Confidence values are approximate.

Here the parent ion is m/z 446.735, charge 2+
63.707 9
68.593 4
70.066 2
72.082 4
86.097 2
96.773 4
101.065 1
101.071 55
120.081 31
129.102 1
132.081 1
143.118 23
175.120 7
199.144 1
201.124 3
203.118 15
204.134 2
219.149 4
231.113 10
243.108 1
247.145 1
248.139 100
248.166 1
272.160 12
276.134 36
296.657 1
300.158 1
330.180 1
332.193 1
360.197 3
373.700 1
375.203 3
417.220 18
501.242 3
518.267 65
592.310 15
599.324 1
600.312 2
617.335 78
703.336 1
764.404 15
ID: [Carbamidomethyl]-AFVTGGQR
Est. probability: 80%
Other possibilities: something unlisted [20%]
What each peak is: 72.082 V immonium; 101.071 a1; 120.081 F immonium; 175.120 y1; 201.124 internal VT; 219.149 internal FV-CO; 243.108 internal GGQ; 247.145 internal FV; 248.139 a2; 276.134 b2; 360.197 y3; 373.700 y7-H2O^2+; 375.203 b3; 417.220 y4; 501.242 y5-NH3; 518.267 y5; 599.324 y6-H2O; 600.312 y6-NH3; 617.335 y6; 764.404 y7

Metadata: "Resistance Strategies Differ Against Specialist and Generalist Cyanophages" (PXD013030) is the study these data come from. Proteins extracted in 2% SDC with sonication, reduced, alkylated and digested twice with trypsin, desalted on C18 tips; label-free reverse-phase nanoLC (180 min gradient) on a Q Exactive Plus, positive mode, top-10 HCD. Sample details: organism: Synechococcus; treatment: cyanophage infection. The protease here was trypsin. Fragmentation | HCD.